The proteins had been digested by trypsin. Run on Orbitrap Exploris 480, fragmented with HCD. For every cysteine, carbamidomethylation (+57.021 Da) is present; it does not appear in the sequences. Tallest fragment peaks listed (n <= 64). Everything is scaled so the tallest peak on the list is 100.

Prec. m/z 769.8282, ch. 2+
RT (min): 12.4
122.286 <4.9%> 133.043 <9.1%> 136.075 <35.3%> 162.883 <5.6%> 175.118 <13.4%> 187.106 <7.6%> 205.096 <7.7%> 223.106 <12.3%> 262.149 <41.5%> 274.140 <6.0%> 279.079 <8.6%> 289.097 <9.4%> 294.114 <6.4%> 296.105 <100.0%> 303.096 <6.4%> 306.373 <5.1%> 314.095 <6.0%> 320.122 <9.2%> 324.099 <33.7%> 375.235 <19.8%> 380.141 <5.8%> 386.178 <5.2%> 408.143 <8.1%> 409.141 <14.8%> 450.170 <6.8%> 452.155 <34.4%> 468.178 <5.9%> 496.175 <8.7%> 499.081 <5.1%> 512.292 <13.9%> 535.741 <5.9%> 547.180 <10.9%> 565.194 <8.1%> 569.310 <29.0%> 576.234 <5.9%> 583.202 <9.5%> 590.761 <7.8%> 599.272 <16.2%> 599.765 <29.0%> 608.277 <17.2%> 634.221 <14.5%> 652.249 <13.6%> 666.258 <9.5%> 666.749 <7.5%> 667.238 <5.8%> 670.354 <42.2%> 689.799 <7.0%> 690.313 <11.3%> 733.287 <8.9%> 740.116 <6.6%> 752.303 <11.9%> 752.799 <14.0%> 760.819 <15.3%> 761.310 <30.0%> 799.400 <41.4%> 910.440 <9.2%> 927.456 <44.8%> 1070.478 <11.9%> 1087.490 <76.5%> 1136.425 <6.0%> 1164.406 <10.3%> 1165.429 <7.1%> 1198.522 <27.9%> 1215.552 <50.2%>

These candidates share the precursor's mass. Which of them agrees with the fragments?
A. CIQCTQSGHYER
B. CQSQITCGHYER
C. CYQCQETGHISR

The answer is C, CYQCQETGHISR. Per candidate, the matched b and y ions number 2 for A, 3 for B and 15 for C.

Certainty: 99%
Fragment assignments:
175.118  y1
262.149  y2
375.235  y3
512.292  y4
569.310  y5
670.354  y6
799.400  y7
927.456  y8
1087.490  y9
1215.552  y10
608.277  y10(2+)
689.799  y11(2+)
324.099  b2
452.155  b3
1164.406  b9
910.440  y8-NH3
535.741  y9-NH3(2+)
1198.522  y10-NH3
599.272  y10-H2O(2+)
599.765  y10-NH3(2+)
133.043  a1
296.105  a2
760.819  precursor-H2O(2+)
761.310  precursor-NH3(2+)
289.097  QC internal
136.075  imm Y